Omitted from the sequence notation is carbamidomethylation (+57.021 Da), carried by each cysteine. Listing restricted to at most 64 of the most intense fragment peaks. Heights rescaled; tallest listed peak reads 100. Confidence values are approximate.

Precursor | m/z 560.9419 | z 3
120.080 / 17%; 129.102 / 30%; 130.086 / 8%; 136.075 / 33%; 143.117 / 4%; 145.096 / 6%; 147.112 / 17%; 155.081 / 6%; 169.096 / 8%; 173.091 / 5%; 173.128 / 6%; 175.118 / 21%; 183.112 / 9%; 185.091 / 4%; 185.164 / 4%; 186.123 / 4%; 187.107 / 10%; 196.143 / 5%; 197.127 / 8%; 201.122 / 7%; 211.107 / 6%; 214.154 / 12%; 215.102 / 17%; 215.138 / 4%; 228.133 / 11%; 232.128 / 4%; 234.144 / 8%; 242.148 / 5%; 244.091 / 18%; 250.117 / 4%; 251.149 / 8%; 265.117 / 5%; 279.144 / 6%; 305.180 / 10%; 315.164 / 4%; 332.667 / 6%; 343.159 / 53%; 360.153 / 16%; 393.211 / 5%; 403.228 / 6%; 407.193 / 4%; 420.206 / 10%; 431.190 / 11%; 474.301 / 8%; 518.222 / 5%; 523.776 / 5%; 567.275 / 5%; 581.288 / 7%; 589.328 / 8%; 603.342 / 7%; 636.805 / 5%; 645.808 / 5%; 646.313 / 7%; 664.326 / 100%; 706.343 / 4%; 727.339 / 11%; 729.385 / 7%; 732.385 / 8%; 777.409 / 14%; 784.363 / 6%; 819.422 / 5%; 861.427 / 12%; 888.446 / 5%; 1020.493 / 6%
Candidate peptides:
- LNYEDGKEESLLDR (99%)
Chemical formula: C71H113N19O28; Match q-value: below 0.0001; Protein: Structural maintenance of chromosomes protein (SMC2, A0A671YH47)
Peak assignments: 175.118 y1, 403.228 y3, 603.342 y5, 732.385 y6, 861.427 y7, 523.776 y9 2+, 581.288 y10 2+, 645.808 y11 2+, 727.339 y12 2+, 784.363 y13 2+, 228.133 b2, 636.805 y11-H2O 2+, 211.107 b2-NH3, 315.164 int. GKE, 136.075 imm Y, 646.313 y11 2+ isotope
Probably co-isolated: VDQIPFDASK (2+, m/z 560.29): 147.112 y1, 215.102 b2, 234.144 y2, 305.180 y3, 343.159 b3, 420.206 y4, 567.275 y5, 664.326 y6, 777.409 y7, 1020.493 y9

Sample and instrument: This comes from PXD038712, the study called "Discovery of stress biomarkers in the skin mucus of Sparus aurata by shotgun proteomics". Taxon: Sparus aurata. The digestion used trypsin. Instrument = Q Exactive.